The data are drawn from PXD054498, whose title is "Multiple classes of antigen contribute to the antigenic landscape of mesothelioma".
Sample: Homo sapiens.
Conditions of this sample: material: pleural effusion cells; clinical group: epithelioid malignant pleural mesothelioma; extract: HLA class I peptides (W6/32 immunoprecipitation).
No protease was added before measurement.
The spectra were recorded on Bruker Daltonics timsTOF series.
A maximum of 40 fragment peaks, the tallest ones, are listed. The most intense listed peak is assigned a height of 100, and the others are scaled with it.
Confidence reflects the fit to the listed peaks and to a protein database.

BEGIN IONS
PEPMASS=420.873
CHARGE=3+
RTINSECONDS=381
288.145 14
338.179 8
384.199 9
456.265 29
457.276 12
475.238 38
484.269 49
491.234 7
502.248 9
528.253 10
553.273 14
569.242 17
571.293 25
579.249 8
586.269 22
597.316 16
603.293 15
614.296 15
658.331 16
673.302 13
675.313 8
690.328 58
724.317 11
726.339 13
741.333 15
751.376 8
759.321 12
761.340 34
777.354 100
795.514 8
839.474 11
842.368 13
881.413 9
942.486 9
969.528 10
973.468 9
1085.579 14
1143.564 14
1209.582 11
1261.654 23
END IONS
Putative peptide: RMPVSSQHRY (99%)
Chemical formula: C53H85N19O15S | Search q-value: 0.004 | Protein: RAF proto-oncogene serine/threonine-protein kinase (RAF1, P04049) | Organism: Homo sapiens | Observed mass: 1259.597 Da | Residues the ladder does not order: R1-M2, P3-V4, R9-Y10
Ions assigned: 777.354 (y6) | 690.328 (y5) | 484.269 (b4) | 475.238 (y3) | 456.265 (a4) | 571.293 (b5) | 586.269 (y4-NH3) | 658.331 (b6) | 603.293 (y4) | 288.145 (b2) | 553.273 (b5-H2O) | 673.302 (y5-NH3) | 457.276 (a4 iso1) | 973.468 (y8) | 338.179 (y2)